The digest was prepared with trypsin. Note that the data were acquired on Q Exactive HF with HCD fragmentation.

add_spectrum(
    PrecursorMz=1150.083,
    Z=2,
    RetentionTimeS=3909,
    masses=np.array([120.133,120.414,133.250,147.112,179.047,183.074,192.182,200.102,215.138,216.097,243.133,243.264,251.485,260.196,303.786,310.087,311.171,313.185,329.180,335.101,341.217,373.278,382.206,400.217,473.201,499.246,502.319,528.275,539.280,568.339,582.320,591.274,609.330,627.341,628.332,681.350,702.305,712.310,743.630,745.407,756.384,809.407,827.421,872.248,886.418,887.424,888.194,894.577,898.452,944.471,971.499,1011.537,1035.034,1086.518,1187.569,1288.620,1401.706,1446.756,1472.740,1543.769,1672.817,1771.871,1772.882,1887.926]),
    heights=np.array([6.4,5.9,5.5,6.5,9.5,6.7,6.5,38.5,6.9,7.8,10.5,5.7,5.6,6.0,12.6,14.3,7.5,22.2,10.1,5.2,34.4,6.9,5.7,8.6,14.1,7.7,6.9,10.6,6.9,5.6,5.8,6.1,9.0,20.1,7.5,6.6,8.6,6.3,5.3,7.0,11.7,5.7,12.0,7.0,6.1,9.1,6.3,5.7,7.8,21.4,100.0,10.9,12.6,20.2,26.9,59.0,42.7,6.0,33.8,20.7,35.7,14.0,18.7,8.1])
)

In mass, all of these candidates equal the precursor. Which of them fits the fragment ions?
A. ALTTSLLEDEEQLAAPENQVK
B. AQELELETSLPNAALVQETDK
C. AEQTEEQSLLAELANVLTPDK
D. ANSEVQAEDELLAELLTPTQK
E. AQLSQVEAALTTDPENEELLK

Select E (AQLSQVEAALTTDPENEELLK). Matches (b and y ions) = 1 for A, 2 for B, 1 for C, 1 for D and 23 for E.

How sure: firm, 99%
Fragment assignments: 147.112 -> y1, 260.196 -> y2, 373.278 -> y3, 502.319 -> y4, 745.407 -> y6, 971.499 -> y8, 1086.518 -> y9, 1187.569 -> y10, 1288.620 -> y11, 1401.706 -> y12, 1472.740 -> y13, 1543.769 -> y14, 1672.817 -> y15, 1771.871 -> y16, 200.102 -> b2, 313.185 -> b3, 400.217 -> b4, 528.275 -> b5, 627.341 -> b6, 756.384 -> b7, 827.421 -> b8, 898.452 -> b9, 1011.537 -> b10, 183.074 -> b2-NH3, 382.206 -> b4-H2O, 609.330 -> b6-H2O, 809.407 -> b8-H2O, 215.138 -> internal LT, 216.097 -> internal SQ, 243.133 -> internal EL, 311.171 -> internal QLS-H2O, 329.180 -> internal QLS, 712.310 -> internal PENEEL, 1772.882 -> y16+i